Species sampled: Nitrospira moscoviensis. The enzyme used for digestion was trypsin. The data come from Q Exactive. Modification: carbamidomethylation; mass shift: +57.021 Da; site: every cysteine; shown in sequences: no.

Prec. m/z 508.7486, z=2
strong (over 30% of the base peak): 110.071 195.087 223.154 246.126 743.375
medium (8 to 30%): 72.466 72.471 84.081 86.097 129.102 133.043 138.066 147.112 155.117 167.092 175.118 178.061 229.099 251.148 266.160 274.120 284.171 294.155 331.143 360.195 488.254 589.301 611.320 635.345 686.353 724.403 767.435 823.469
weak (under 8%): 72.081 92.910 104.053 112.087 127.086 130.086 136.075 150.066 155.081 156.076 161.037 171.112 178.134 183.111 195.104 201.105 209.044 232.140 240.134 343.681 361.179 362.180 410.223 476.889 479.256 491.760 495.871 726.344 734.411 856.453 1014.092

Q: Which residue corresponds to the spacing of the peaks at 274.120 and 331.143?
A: The residue matching the gap of 57.023 is glycine (G), residue mass 57.021.

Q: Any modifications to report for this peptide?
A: No, none.

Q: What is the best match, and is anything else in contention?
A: CLGPTQGGAR
ID confidence: very strong
Could also be: n/a

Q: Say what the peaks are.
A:
- 86.097: immonium L/I
- 112.087: immonium R-NH3
- 133.043: a1
- 175.118: y1
- 246.126: a2
- 274.120: b2
- 331.143: b3
- 343.681: y7++
- 360.195: y4
- 488.254: y5
- 589.301: y6
- 686.353: y7
- 726.344: y8-NH3
- 743.375: y8
- 856.453: y9

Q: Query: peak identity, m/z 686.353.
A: The signal at m/z 686.353 corresponds to y7, namely the last 7 residues (PTQGGAR), charge 1+.